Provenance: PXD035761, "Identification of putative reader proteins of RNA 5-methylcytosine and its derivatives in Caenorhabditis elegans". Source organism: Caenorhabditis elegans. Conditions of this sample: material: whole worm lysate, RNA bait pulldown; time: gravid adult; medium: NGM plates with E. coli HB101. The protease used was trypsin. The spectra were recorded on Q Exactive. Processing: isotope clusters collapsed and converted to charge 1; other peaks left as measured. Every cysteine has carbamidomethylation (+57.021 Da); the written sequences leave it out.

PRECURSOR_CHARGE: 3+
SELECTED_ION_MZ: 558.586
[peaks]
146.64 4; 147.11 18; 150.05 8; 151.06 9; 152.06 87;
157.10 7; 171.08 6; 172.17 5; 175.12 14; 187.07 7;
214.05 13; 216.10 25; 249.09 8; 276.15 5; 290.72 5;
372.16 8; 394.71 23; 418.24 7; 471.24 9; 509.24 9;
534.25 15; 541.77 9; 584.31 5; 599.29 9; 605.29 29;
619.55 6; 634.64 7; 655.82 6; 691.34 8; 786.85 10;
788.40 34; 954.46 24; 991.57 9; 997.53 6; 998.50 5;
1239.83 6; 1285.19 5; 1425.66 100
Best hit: TM[Oxidation]DLDRTDYEGSVR - almost certain
PTMs: oxidation on M2; Chemical formula: C67H108N20O28S; Theoretical neutral mass: 1672.7363 Da; Matched intensity: 29%; Protein: Dynein heavy chain, cytoplasmic (dhc-1, Q19020); Species: Caenorhabditis elegans; Order taken from the database: R6-E10, G11-V13
Fragment annotation: 175.12 y1 | 418.24 y4 | 541.77 y9^2+ | 599.29 y10^2+ | 655.82 y11^2+ | 1425.66 y12 | 786.85 y13^2+ | 249.09 b2